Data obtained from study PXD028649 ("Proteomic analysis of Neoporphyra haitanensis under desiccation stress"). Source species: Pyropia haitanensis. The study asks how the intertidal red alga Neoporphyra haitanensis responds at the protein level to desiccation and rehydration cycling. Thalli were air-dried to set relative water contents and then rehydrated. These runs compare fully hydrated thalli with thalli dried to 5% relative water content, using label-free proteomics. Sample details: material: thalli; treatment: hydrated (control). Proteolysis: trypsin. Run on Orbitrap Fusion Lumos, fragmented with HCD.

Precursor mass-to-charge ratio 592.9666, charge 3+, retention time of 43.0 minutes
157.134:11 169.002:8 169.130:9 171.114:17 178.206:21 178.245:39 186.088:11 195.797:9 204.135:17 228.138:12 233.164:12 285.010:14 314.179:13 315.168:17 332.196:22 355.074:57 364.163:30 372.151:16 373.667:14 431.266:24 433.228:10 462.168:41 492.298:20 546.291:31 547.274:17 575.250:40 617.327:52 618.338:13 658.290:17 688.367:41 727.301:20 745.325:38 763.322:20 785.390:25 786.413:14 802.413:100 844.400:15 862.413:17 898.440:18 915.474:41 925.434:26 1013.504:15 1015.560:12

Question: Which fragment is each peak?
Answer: 204.14 y2 +GK, 332.20 y3 +Q, 431.27 y4 +V, 546.29 y5 +D, 617.33 y6 +A, 688.37 y7 +A, 802.41 y8 +N, 915.47 y9 +I, 462.17 b4, 575.25 b5 +I, 763.32 b7 +TS, 862.41 b8 +V, 315.17 y3-NH3, 785.39 y8-NH3, 658.29 b6-H2O, 745.33 b7-H2O, 844.40 b8-H2O, 186.09 int NA, 228.14 int IN, 372.15 int NAAD

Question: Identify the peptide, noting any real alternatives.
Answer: M[Oxidation]QDAITSVINAADVQGK 99%

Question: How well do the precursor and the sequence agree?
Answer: That is an error of +3.2 ppm, since the calculated m/z is 592.9647.